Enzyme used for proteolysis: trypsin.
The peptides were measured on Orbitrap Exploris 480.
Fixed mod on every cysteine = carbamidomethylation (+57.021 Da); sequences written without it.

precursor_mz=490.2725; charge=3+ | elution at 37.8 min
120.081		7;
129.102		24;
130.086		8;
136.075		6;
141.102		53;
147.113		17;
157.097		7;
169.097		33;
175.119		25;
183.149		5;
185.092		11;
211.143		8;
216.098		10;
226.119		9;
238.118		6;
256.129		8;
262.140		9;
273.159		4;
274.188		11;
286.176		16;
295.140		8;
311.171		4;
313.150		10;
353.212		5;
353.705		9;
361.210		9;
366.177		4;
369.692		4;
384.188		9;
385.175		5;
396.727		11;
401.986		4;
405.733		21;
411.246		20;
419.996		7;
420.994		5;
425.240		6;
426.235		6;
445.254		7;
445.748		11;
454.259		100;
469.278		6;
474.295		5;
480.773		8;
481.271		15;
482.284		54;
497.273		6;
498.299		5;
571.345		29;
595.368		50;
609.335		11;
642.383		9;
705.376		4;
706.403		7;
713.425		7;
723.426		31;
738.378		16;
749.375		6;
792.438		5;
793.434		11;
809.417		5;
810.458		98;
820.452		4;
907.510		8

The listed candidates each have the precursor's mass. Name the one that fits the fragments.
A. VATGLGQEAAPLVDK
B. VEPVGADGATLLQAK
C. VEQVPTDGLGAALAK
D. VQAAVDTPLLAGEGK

The answer is A. The b and y ion matches total 8 for A, 2 for B, 1 for C and 2 for D.

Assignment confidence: 0.99
Identified fragments:
147.11 y1 +K
262.14 y2 +D
361.21 y3 +V
474.30 y4 +L
571.35 y5 +P
286.18 y5 2+
642.38 y6 +A
713.43 y7 +A
129.10 y1-H2O
130.09 y1-NH3
311.17 b4-H2O
609.34 b7-H2O
738.38 b8-H2O
809.42 b9-H2O